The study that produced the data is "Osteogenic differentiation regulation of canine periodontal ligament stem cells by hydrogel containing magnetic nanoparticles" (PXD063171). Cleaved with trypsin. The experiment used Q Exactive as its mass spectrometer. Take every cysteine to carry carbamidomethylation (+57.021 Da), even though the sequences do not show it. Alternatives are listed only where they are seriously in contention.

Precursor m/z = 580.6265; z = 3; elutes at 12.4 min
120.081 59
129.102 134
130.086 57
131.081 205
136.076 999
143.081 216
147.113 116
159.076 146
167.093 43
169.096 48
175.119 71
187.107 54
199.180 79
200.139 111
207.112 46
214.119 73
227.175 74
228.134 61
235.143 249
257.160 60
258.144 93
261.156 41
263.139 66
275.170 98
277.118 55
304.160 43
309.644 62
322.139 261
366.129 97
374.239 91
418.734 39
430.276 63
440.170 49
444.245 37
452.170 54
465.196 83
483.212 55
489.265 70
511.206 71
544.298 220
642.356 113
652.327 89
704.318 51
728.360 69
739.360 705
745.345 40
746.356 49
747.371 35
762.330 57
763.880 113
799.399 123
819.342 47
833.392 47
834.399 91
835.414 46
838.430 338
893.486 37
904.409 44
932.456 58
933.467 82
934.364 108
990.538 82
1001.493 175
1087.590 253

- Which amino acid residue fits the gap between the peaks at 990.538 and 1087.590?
  The gap comes to 97.052. The residue that fits is proline (P), residue mass 97.053.

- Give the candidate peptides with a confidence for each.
  1. AAAACAHPPGPPPDLAAR (0.99)

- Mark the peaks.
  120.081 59 ?
129.102 134 ?
130.086 57 ?
131.081 205 ?
136.076 999 ?
143.081 216 b2
147.113 116 ?
159.076 146 ?
167.093 43 ?
169.096 48 ?
175.119 71 y1
187.107 54 ?
199.180 79 ?
200.139 111 ?
207.112 46 ?
214.119 73 b3
227.175 74 ?
228.134 61 ?
235.143 249 ?
257.160 60 ?
258.144 93 ?
261.156 41 ?
263.139 66 ?
275.170 98 ?
277.118 55 ?
304.160 43 ?
309.644 62 ?
322.139 261 ?
366.129 97 ?
374.239 91 ?
418.734 39 y8²⁺
430.276 63 y4
440.170 49 int. ACAH
444.245 37 ?
452.170 54 ?
465.196 83 ?
483.212 55 ?
489.265 70 ?
511.206 71 ?
544.298 220 y11²⁺
642.356 113 y6
652.327 89 ?
704.318 51 ?
728.360 69 y14²⁺
739.360 705 ?
745.345 40 ?
746.356 49 ?
747.371 35 ?
762.330 57 ?
763.880 113 y15²⁺
799.399 123 y16²⁺
819.342 47 ?
833.392 47 ?
834.399 91 ?
835.414 46 ?
838.430 338 ?
893.486 37 y9
904.409 44 b10
932.456 58 ?
933.467 82 ?
934.364 108 ?
990.538 82 y10
1001.493 175 ?
1087.590 253 y11

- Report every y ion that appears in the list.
  y1, y4, y6, y8, y9, y10, y11, y14, y15 and y16.

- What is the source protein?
  UDP-N-acetylglucosamine pyrophosphorylase 1 like 1 (A0A8C0MGG8), residues 53 to 70; the same sequence is also encoded elsewhere (other genes: 3).